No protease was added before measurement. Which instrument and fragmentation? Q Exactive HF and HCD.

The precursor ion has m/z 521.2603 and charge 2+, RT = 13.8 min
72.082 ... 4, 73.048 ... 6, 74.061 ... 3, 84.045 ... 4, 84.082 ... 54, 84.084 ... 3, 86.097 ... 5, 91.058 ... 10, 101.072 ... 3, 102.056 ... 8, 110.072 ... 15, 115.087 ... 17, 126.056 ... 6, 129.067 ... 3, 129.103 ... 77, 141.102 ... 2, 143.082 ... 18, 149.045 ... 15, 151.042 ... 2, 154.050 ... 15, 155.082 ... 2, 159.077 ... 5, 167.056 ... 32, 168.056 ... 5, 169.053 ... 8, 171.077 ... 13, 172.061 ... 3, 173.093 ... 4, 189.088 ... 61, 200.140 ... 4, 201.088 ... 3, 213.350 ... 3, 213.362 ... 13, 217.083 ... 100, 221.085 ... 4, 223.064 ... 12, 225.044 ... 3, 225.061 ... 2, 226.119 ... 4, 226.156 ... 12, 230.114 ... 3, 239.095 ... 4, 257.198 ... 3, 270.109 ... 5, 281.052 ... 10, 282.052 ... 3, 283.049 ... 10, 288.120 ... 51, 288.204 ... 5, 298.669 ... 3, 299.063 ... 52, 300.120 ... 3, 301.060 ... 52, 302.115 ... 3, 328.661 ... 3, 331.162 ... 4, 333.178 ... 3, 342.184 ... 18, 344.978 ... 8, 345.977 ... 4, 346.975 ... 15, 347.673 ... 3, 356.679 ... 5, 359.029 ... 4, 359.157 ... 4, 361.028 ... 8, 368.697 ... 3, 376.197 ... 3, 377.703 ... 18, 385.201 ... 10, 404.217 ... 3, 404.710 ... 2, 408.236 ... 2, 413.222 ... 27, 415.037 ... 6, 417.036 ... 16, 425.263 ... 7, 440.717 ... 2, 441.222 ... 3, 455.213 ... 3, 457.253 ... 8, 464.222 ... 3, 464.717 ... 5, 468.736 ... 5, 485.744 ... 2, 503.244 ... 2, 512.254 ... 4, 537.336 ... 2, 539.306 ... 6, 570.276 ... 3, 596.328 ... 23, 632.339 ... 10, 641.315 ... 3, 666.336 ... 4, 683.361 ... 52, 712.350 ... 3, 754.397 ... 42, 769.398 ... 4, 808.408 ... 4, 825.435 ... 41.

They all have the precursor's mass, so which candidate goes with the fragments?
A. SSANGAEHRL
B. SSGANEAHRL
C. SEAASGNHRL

C
b and y ions matched to peaks: 2 for A, 2 for B and 14 for C.

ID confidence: 99%
Fragment annotation: 84.045 [immonium E-H2O] | 86.097 [immonium L/I] | 102.056 [immonium E] | 110.072 [immonium H] | 115.087 [internal AA-CO] | 143.082 [internal AA] | 159.077 [internal AS] | 173.093 [internal EA-CO] | 189.088 [a2] | 201.088 [internal EA] | 217.083 [b2] | 230.114 [internal AAS] | 270.109 [b3-H2O] | 288.120 [b3] | 288.204 [y2] | 298.669 [y5++] | 331.162 [a4] | 333.178 [y6-H2O++] | 342.184 [y6++] | 359.157 [b4] | 368.697 [y7-H2O++] | 377.703 [y7++] | 404.217 [y8-H2O++] | 404.710 [y8-NH3++] | 408.236 [y3-NH3] | 413.222 [y8++] | 425.263 [y3] | 468.736 [y9-H2O++] | 512.254 [parent-H2O++] | 539.306 [y4] | 596.328 [y5] | 666.336 [y6-NH3] | 683.361 [y6] | 754.397 [y7] | 808.408 [y8-NH3] | 825.435 [y8]